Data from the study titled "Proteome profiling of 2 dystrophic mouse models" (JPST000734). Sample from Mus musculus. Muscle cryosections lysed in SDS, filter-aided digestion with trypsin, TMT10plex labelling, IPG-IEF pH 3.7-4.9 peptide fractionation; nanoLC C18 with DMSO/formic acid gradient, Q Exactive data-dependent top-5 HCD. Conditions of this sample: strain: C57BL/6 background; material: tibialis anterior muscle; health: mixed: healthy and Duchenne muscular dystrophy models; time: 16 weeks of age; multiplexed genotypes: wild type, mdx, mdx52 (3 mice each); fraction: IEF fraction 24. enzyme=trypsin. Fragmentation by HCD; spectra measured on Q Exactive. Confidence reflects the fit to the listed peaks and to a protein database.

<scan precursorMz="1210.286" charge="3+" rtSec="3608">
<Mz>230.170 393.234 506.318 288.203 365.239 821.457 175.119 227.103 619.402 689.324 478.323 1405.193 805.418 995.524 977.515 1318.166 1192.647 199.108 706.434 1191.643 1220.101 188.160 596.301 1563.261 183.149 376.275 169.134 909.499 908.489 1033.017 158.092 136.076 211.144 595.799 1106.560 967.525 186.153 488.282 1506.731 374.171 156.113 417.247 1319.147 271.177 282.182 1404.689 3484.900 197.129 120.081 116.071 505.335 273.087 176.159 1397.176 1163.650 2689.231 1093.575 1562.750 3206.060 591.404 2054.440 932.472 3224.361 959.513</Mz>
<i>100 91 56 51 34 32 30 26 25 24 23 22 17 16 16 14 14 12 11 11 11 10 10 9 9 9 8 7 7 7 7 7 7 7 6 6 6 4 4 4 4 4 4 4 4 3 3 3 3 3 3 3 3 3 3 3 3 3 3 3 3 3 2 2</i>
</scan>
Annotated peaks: 230.170 -> whole tag, 393.234 -> b1, 506.318 -> b2, 288.203 -> y2, 365.239 -> a1, 821.457 -> b5, 175.119 -> y1, 227.103 -> internal PE, 619.402 -> b3, 689.324 -> y5-NH3, 478.323 -> a2, 805.418 -> y6, 995.524 -> b7, 977.515 -> b7-H2O, 1192.647 -> b9 iso1, 199.108 -> internal PE-CO, 706.434 -> b4, 1191.643 -> b9, 183.149 -> internal PL-CO, 169.134 -> internal PV-CO, 909.499 -> b6 iso1, 908.489 -> b6, 1033.017 -> y17++, 158.092 -> y1-NH3, 136.076 -> Y immonium, 211.144 -> internal PL, 595.799 -> y9++, 1106.560 -> y18++, 967.525 -> a7, 488.282 -> y4, 374.171 -> internal PEF, 417.247 -> y3, 271.177 -> y2-NH3, 282.182 -> internal PLA, 1404.689 -> y24++, 197.129 -> internal PV, 120.081 -> F immonium, 1163.650 -> a9, 591.404 -> a3
Suggested sequence: [TMT6plex]-YILSDSSPVPEFPLAYLTSENRDVW[Dioxidation]AELR
ID confidence: 90%
Chemical formula: C162[13C]4H251N38[15N]O52
Calculated monoisotopic mass: 3627.8300 Da
Bond coverage: 16 of 28
Organism: Mus musculus
Measured neutral mass: 3627.836 Da
Order taken from the database: P8-V9, P10-E11, P13-E20, N21-D23, V24-W25